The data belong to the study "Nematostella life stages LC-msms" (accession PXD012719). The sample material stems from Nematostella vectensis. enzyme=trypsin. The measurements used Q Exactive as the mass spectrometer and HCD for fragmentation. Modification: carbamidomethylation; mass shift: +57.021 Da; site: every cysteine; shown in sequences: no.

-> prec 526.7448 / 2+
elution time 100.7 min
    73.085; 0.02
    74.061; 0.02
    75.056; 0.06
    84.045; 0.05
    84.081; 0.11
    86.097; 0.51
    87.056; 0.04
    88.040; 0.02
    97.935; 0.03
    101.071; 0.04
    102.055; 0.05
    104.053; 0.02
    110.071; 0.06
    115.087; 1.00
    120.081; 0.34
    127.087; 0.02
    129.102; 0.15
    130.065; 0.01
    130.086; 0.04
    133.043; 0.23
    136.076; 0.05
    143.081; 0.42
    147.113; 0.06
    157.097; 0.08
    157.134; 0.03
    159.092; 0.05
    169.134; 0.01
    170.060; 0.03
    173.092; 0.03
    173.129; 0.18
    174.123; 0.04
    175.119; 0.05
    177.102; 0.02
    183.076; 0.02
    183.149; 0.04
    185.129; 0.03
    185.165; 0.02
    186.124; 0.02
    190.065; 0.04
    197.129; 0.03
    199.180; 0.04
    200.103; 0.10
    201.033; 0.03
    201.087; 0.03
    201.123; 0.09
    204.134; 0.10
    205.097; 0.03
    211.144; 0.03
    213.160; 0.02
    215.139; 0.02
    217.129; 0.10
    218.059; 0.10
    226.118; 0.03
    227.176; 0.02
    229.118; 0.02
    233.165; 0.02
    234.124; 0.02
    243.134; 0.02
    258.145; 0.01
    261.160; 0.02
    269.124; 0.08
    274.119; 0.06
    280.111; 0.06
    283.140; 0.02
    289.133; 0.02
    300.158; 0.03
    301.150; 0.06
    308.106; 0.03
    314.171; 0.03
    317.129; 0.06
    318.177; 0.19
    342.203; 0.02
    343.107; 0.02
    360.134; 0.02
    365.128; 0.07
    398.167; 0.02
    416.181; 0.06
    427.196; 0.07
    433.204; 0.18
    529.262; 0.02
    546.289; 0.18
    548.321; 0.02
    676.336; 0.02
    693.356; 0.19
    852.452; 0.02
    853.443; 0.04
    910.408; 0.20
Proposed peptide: (+43.01)-VGCFLDNGK [high]
Modifications: carbamylation on the N-terminus; Precursor mass error: -0.6 ppm; Bond coverage: 8 of 8; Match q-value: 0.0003; Organism: Nematostella vectensis; Neutral mass: 1051.475 Da
Peak identities: 115.087: a1, 86.097: imm L/I, 143.081: b1, 120.081: imm F, 133.043: imm C(cam), 910.408: y8, 318.177: y3, 693.356: y6, 546.289: y5, 433.204: y4, 129.102: y1-H2O, 84.081: imm K-NH3, 218.059: int GC, 204.134: y2, 200.103: b2, 201.123: int LD-CO, 365.128: int GCF, 427.196: y7++, 416.181: y4-NH3, 147.113: y1, 280.111: int CF-CO, 301.150: y3-NH3, 130.086: y1-NH3, 190.065: int GC-CO, 87.056: imm N, 308.106: int CF, 676.336: y6-NH3, 186.124: y2-H2O, 529.262: y5-NH3, 360.134: b3, 233.165: int FL-CO, 88.040: imm D, 229.118: int LD, 261.160: int FL